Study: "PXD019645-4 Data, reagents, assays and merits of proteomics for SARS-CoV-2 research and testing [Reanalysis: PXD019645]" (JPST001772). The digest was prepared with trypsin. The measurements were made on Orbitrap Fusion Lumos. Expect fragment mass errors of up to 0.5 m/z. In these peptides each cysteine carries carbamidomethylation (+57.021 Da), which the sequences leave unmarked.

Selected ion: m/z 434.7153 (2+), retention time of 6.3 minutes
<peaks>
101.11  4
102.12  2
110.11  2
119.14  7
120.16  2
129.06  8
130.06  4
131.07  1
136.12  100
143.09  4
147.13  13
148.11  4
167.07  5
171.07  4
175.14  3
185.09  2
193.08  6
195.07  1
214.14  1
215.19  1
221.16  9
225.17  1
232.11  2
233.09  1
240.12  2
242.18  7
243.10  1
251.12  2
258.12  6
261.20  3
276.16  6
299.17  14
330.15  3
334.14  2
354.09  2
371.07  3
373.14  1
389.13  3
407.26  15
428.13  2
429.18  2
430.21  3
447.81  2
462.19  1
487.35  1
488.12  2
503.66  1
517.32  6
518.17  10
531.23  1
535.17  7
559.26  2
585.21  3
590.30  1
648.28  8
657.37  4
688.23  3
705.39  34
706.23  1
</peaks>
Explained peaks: [(147.13, "y1"), (276.16, "y2"), (407.26, "y3"), (535.17, "y4"), (648.28, "y5"), (705.39, "y6"), (221.16, "b2"), (129.06, "y1-H2O"), (258.12, "y2-H2O"), (389.13, "y3-H2O"), (517.32, "y4-H2O"), (518.17, "y4-NH3"), (193.08, "a2"), (706.23, "y6 M+1")]
Interpretation: YGLQMEK [99%]
Molecular formula: C38H61N9O12S; Monoisotopic mass: 867.4160 Da; Precursor error: +0.0 ppm; Backbone bonds with an ion: 6 of 6; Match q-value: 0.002; Neutral mass: 867.416 Da; Order not shown by the fragments: none